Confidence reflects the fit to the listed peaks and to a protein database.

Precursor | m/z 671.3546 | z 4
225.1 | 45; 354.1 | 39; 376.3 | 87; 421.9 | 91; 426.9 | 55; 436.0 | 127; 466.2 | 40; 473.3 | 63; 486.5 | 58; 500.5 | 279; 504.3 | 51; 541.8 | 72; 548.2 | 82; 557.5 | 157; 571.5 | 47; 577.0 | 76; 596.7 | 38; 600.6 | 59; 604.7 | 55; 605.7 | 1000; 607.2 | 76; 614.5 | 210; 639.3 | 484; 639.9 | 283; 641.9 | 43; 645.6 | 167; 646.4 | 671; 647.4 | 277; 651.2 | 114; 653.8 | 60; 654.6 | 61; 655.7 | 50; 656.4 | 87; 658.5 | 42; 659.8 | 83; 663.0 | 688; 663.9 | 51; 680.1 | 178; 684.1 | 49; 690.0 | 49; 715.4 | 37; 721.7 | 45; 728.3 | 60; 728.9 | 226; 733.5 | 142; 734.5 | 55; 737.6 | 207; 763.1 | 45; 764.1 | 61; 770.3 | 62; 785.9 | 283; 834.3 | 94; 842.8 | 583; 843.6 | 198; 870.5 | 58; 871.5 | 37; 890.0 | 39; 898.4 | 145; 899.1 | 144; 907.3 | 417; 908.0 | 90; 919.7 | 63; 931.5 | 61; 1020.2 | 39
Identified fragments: 376.3 = y1; 473.3 = y2; 663.0 = y10++; 785.9 = y12++; 842.8 = y13++; 907.3 = y14++; 646.4 = b4; 733.5 = b5; 870.5 = b6; 436.0 = b6++; 500.5 = b7++; 557.5 = b8++; 614.5 = b9++; 715.4 = b5-H2O; 680.1 = b10++ or y16+++; 737.6 = b11++ or b18+++; 647.4 = b4 isotope; 734.5 = b5 isotope; 871.5 = b6 isotope
Ranked matches:
* [TMT6plex]-ETADSHENNMDGPISLIRPK[TMT6plex] 99%
Modifications: a TMT 6/10/11-plex tag on the N-terminus and a TMT 6/10/11-plex tag on K20
Theoretical neutral mass: 2681.3849 Da
Mass error: +1.7 ppm
Intensity explained: 48%
Bonds covered: 9 of 19
Protein: Zinc finger protein Helios (IKZF2, Q9UKS7)
Position in protein: 371-390
Protein's organism: Homo sapiens
Order not shown by the fragments: E1-D4, D11-R18

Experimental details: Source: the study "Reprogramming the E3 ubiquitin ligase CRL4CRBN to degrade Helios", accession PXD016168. This one is from Homo sapiens. Conditions of this sample: run type: fraction series; strain: Jurkat; material: cells; health: T-cell acute lymphoblastic leukemia cell line; time: 4 hours; tmt channels: vehicle (DMSO) x3, ALV1 1 µM, ALV2 1 µM; fraction: 8. Peptides were generated by digestion with trypsin. For these measurements the instrument was Orbitrap Fusion Lumos and fragmentation was done by CID. The fragment scans are low resolution (about ±0.5 m/z).